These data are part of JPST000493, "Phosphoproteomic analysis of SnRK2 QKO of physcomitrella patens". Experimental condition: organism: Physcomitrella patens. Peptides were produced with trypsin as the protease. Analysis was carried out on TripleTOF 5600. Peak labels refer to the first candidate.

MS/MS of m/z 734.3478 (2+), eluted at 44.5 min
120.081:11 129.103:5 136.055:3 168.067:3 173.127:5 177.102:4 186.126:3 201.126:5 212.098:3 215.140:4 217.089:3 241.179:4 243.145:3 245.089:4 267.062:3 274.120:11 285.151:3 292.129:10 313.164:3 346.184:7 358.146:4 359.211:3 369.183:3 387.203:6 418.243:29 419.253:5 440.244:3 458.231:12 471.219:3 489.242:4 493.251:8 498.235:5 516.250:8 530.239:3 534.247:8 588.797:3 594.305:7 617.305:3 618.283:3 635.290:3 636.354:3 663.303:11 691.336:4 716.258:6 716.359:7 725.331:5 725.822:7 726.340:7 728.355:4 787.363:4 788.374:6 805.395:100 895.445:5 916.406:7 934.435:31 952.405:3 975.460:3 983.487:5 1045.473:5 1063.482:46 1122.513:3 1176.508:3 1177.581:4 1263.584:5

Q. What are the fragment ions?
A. y3 +GNR at 346.184, y4 +F at 493.251, y5 +T at 594.305, y7 +PN at 805.395, y8 +E at 934.435, y9 +E at 1063.482, y10^2 +L at 588.797, y11 +S at 1263.584, b3 +GFS at 292.129, b5 +LE at 534.247, b6 +E at 663.303, b9 +PNT at 975.460, b10 +F at 1122.513, y7-NH3 at 788.374, y9-H2O at 1045.473, b3-H2O at 274.120, b4-H2O at 387.203, b5-H2O at 516.250, a2 at 177.102, p-H2O^2 at 725.331, p-NH3^2 at 725.822, imm F at 120.081

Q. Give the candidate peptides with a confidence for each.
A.
- GFSLEEPNTFGNR (prob. 0.99)